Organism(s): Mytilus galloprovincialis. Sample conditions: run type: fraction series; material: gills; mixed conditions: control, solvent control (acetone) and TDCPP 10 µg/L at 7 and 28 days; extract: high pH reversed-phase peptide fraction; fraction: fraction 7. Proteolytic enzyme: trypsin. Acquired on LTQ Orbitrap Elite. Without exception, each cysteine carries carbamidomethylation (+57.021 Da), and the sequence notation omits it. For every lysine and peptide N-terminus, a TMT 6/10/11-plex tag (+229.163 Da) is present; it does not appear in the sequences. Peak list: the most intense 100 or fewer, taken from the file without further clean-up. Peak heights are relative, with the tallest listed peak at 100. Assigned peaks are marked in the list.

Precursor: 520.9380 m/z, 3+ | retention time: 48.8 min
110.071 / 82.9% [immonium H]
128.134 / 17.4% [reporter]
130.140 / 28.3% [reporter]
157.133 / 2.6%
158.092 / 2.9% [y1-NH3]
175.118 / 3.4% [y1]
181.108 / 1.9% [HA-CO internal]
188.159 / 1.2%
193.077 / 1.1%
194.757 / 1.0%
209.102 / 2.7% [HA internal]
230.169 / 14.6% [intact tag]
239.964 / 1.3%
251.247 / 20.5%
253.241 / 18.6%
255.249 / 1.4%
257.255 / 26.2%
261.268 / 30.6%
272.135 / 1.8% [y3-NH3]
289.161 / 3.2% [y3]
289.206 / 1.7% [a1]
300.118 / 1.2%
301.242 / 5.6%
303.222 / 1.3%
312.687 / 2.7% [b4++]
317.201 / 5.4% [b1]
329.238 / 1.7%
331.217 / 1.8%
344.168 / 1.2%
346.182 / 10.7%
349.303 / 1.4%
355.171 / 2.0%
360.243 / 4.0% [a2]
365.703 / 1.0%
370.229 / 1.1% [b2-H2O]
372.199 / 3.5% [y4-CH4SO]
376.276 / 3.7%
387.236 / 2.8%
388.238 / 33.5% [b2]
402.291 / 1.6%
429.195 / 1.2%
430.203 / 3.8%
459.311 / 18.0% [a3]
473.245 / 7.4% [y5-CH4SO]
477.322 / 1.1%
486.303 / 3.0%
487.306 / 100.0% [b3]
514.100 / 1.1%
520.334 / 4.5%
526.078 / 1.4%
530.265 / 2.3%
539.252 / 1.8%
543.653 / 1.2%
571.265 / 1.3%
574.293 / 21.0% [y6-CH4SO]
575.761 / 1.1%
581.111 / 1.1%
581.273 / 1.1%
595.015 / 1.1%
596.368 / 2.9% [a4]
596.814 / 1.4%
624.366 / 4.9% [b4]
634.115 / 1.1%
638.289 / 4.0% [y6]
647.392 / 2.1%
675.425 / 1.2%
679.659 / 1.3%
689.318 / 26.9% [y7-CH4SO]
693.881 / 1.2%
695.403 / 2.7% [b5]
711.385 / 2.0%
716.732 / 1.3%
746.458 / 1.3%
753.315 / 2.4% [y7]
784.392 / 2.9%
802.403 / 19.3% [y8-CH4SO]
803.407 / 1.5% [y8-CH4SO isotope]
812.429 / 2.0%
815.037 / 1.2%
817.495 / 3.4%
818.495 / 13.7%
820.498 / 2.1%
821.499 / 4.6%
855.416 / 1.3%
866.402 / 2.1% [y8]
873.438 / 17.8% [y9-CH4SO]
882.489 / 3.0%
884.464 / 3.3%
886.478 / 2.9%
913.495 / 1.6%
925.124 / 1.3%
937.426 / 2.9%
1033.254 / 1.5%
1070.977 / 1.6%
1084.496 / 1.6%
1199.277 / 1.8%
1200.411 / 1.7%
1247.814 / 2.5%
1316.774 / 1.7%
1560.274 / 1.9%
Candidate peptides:
* SAVHALDTTM[+15.9949]GGR - very strong
Chemical formula: C61[13C]4H110N19[15N]O22S
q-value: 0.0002
Protein: Anaphase-promoting complex subunit 4-like WD40 domain-containing protein (MGAL_10B028271, A0A8B6BXY5)
Protein positions: 315-327
Taxon: Mytilus galloprovincialis
Neutral mass: 1559.792 Da
Residues whose order the peaks leave open: T8-M10